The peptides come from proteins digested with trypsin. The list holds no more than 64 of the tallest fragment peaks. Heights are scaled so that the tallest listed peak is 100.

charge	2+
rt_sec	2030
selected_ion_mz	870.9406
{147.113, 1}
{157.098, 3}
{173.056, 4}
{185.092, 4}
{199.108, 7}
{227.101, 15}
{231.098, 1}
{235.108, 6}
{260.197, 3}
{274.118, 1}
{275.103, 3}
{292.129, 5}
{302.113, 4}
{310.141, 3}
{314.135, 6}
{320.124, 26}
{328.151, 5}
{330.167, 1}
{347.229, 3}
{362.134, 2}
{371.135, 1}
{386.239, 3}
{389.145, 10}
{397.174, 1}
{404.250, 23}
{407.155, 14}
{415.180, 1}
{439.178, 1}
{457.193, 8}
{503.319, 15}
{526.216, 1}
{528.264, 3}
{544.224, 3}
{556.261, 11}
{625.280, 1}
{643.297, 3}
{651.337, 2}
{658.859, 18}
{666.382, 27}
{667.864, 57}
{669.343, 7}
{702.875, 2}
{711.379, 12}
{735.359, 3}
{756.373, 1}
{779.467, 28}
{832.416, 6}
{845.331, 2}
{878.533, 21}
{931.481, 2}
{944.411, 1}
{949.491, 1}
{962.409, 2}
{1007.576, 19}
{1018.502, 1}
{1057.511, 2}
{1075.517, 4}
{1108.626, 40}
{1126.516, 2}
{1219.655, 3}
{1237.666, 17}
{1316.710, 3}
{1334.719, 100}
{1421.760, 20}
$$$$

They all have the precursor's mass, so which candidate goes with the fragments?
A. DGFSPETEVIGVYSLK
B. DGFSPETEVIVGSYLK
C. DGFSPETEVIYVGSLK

Option C. Counting the matched b and y ions gives 17 for A, 16 for B and 19 for C.

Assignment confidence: very strong
Fragment matches:
147.113 y1
157.098 internal-VG
173.056 b2
185.092 internal-SP
199.108 internal-PE-CO
227.101 internal-PE
231.098 internal-ET
235.108 internal-FS
260.197 y2
292.129 a3
302.113 b3-H2O
310.141 internal-PET-H2O
314.135 internal-SPE
320.124 b3
328.151 internal-PET
330.167 internal-TEV
347.229 y3
386.239 y4-H2O
389.145 b4-H2O
404.250 y4
407.155 b4
415.180 internal-SPET
457.193 internal-PETE
503.319 y5
556.261 internal-PETEV
658.859 y12-H2O^2
666.382 y6
667.864 y12^2
669.343 internal-PETEVI
711.379 y13^2
779.467 y7
845.331 b8-H2O
878.533 y8
962.409 b9
1007.576 y9
1108.626 y10
1219.655 y11-H2O
1237.666 y11
1316.710 y12-H2O
1334.719 y12
1421.760 y13